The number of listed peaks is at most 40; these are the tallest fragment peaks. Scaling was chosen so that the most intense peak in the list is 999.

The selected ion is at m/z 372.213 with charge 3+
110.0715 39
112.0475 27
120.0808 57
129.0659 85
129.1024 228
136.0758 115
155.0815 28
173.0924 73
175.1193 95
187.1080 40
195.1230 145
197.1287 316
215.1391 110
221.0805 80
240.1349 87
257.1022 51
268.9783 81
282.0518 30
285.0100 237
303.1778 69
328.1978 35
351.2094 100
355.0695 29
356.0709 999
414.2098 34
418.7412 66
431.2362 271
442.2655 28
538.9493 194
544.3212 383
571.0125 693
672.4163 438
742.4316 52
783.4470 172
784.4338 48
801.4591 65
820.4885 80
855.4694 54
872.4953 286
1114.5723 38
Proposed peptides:
* EIAEKIQQR, probability 99%
Modified residues: none
Chemical formula: C47H83N15O16
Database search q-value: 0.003
Protein: Syntaxin-8 (STX8, Q9UNK0)
Location: 19-27
Taxon: Homo sapiens
Precursor neutral mass: 1113.617 Da
Peak assignments:
| m/z | ion |
|---|---|
| 175.1193 | y(1) |
| 215.1391 | a(2) |
| 303.1778 | y(2) |
| 328.1978 | y(5)-NH3++ |
| 414.2098 | y(3)-NH3 |
| 431.2362 | y(3) |
| 442.2655 | internal IAEK |
| 544.3212 | y(4) |
| 672.4163 | y(5) |
| 783.4470 | y(6)-H2O |
| 784.4338 | y(6)-NH3 |
| 801.4591 | y(6) |
| 855.4694 | y(7)-NH3 |
| 872.4953 | y(7) |

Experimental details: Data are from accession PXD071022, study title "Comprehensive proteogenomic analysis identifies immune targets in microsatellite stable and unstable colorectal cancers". Species: Homo sapiens. Was there a digestion step? No, the peptides were measured without protease treatment. Instrument | Orbitrap Ascend.